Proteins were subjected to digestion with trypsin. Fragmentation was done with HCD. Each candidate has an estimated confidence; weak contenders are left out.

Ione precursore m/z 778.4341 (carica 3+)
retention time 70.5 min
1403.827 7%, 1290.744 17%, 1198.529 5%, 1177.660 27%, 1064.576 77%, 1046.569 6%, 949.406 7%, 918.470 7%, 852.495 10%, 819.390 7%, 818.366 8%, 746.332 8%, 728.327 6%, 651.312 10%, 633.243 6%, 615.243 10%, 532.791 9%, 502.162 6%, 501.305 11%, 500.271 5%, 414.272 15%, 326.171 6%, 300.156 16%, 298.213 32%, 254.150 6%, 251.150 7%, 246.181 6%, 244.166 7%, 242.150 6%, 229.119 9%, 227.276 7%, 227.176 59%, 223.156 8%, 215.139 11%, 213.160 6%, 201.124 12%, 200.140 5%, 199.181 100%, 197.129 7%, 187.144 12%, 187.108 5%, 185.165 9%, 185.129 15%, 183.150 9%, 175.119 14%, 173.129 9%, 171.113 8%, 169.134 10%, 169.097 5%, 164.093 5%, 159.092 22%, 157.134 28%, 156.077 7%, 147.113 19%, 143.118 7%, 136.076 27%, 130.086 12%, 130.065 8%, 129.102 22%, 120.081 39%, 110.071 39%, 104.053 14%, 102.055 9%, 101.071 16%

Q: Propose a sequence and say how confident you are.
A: LIAIDMDGTLLLPDHTISPAVK
Estimated probability: 99%
Other possibilities: none

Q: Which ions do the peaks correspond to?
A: 104.05 = immonium M; 110.07 = immonium H; 129.10 = y1-H2O; 130.09 = y1-NH3; 143.12 = int(AV-CO); 147.11 = y1; 157.13 = int(IA-CO); 169.10 = int(PA); 171.11 = int(AV); 173.13 = int(IS-CO); 185.13 = int(IA); 187.14 = int(TL-CO); 197.13 = int(TL-H2O); 199.18 = a2; 201.12 = int(IS); 215.14 = int(TL); 227.18 = b2; 229.12 = int(ID); 242.15 = y5-H2O 2+; 246.18 = y2; 298.21 = b3; 300.16 = int(AID); 326.17 = int(LPD); 414.27 = y4; 501.31 = y5; 532.79 = y10 2+; 651.31 = int(PDHTIS); 852.50 = y8; 1046.57 = y10-H2O; 1064.58 = y10; 1177.66 = y11; 1290.74 = y12; 1403.83 = y13

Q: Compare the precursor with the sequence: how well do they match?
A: By calculation the m/z is 778.4310, which means an error of +4.0 ppm.